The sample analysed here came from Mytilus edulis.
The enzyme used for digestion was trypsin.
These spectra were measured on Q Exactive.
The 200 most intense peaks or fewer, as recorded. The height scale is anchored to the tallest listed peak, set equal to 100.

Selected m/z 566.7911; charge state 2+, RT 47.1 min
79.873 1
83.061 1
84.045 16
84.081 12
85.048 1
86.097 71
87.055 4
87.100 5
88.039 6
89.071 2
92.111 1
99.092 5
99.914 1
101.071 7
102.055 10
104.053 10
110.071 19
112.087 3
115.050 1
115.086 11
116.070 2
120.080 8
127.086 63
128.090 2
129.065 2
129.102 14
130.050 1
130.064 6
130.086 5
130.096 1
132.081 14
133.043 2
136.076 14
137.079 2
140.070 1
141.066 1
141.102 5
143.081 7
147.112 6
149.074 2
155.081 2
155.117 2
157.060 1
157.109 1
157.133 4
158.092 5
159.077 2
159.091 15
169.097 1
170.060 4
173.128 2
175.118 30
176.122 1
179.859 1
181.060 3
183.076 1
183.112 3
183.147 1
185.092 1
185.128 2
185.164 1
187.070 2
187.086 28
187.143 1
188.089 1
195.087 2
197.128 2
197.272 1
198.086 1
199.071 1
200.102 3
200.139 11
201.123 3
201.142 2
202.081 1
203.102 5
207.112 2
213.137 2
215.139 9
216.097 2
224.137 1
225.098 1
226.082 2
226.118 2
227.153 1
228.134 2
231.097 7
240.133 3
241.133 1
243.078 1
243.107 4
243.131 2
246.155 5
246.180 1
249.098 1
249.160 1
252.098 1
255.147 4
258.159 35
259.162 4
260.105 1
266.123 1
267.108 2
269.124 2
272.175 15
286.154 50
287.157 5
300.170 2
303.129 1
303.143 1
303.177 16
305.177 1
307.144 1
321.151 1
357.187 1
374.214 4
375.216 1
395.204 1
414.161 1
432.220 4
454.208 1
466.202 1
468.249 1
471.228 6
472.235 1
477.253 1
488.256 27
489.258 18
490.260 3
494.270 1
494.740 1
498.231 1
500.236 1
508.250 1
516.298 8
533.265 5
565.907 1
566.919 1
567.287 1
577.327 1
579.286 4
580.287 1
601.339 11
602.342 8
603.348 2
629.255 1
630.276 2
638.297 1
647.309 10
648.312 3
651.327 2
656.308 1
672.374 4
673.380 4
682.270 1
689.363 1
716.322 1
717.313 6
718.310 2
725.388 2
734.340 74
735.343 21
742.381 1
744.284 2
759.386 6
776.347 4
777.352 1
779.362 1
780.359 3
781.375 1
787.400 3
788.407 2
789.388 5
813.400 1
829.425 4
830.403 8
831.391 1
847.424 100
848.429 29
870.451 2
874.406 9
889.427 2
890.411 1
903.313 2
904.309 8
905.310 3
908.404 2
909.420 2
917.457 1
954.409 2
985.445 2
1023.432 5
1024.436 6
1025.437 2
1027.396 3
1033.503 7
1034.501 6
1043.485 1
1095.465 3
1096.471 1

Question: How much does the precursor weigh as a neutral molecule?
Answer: 1131.568 Da, the result of (m/z minus 1.00728) times 2.

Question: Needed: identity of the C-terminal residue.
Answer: R (arginine).

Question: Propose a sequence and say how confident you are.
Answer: VWISNTEQR (confidence 99%)

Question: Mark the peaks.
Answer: immonium E-H2O at 84.045; immonium E-H2O M+1 at 85.048; immonium L/I at 86.097; immonium N at 87.055; immonium L/I M+1 at 87.100; immonium Q at 101.071; immonium E at 102.055; immonium R-NH3 at 112.087; y1-H2O at 157.109; y1-NH3 at 158.092; immonium W at 159.091; int. IS-CO at 173.128; y1 at 175.118; y1 M+1 at 176.122; int. IS-H2O at 183.112; int. NT-H2O at 198.086; int. IS at 201.123; int. SN at 202.081; int. TE-CO at 203.102; int. NT at 216.097; int. TE at 231.097; a2 at 258.159; a2 M+1 at 259.162; int. WI-CO at 272.175; b2 at 286.154; b2 M+1 at 287.157; int. WI at 300.170; int. SNT at 303.129; y2 at 303.177; y3 at 432.220; y8-H2O 2+ at 508.250; y4 at 533.265; y5-NH3 at 630.276; y5 at 647.309; y5 M+1 at 648.312; y6-NH3 at 717.313; y6-NH3 M+1 at 718.310; y6 at 734.340; y6 M+1 at 735.343; b7 at 830.403; y7 at 847.424; y7 M+1 at 848.429; y8 at 1033.503; y8 M+1 at 1034.501

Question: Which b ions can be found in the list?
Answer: b2 and b7.

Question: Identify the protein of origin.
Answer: Uncharacterized protein (MEDL_57532, A0A8S3UWB9), residues 535 to 543; number of other genes with the same peptide: 1.